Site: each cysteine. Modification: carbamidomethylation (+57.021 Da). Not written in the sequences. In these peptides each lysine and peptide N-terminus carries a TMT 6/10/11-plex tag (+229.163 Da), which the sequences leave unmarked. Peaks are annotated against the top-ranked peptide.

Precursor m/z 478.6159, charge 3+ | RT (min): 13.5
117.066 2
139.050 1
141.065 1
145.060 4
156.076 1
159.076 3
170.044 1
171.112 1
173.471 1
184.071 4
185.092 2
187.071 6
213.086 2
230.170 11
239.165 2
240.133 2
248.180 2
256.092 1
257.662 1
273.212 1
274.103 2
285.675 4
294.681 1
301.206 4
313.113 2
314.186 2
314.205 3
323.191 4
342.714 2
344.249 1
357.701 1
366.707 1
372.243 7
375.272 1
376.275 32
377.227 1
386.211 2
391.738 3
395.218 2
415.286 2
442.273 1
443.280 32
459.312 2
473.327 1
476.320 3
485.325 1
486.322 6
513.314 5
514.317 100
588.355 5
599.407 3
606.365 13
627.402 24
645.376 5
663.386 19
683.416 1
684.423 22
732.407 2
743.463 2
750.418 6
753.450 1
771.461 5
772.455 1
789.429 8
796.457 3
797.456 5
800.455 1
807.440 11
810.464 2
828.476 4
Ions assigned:
376.275: y1
239.165: y2^2+
606.365: y3
663.386: y4
750.418: y5
807.440: y6
301.206: b1
372.243: b2
443.280: b3
514.317: b4
627.402: b5
684.423: b6
771.461: b7
828.476: b8
459.312: y2-H2O
588.355: y3-H2O
294.681: y3-H2O^2+
645.376: y4-H2O
323.191: y4-H2O^2+
732.407: y5-H2O
366.707: y5-H2O^2+
789.429: y6-H2O
395.218: y6-H2O^2+
753.450: b7-H2O
810.464: b8-H2O
273.212: a1
344.249: a2
415.286: a3
486.322: a4
599.407: a5
743.463: a7
117.066: int GS-CO
145.060: int GS
159.076: int GE-CO
171.112: int LG
187.071: int GE
256.092: int SGE-H2O
274.103: int SGE
230.170: intact tag
Interpretation: AAAALGSGETK (very high, 99%)
Modifications: only the fixed ones | Elemental formula: C56[13C]8H110N14[15N]2O20 | Monoisotopic mass: 1432.8291 Da | Precursor error: -2.3 ppm | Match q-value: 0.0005 | Protein match: Succinyl-CoA:3-ketoacid-coenzyme A transferase (CTHT_0017510, G0S2K1) | Location: 296-306 | Order not shown by the fragments: none

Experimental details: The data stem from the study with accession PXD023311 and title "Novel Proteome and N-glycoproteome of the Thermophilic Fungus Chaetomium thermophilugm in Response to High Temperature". In terms of species, the sample is from Thermochaetoides thermophila. Protease: trypsin. Fragment spectra were generated by HCD and measured on Q Exactive Plus.